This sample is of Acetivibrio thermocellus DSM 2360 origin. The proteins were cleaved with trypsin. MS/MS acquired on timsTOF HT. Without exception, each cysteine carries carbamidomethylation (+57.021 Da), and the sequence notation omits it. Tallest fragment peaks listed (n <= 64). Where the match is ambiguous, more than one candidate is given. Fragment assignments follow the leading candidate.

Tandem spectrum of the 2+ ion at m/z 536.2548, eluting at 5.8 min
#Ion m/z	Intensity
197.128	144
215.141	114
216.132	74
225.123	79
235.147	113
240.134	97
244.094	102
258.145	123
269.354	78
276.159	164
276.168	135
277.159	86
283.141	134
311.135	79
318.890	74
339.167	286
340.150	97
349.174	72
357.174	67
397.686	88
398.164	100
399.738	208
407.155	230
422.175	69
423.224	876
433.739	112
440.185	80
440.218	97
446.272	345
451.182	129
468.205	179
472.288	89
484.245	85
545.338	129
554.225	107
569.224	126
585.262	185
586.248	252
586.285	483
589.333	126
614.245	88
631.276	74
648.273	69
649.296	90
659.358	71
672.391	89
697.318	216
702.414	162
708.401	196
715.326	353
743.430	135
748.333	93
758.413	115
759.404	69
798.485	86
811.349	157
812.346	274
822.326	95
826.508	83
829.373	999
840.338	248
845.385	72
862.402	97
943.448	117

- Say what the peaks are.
  y2 +EK	276.159
y3 +F	423.224
y4 +Y	586.285
y5 +E	715.326
y6 +N	829.373
b3 +ELN	357.174
y2-18	258.145
y5-18	697.318
y6-18	811.349
y6-17	812.346
b2-18	225.123
b3-18	339.167
b3-17	340.150
b4-18	468.205
b5-18	631.276
a2	215.141
int(NE)	244.094
int(NEY)	407.155
int(NEYF)	554.225
int(EYFE)	569.224

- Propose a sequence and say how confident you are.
  ELNEYFEK
ID confidence: 0.99

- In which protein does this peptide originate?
  DUF1858 domain-containing protein (Cthe_3092, A3DK08), residues 58 to 65.

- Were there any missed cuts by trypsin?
  None.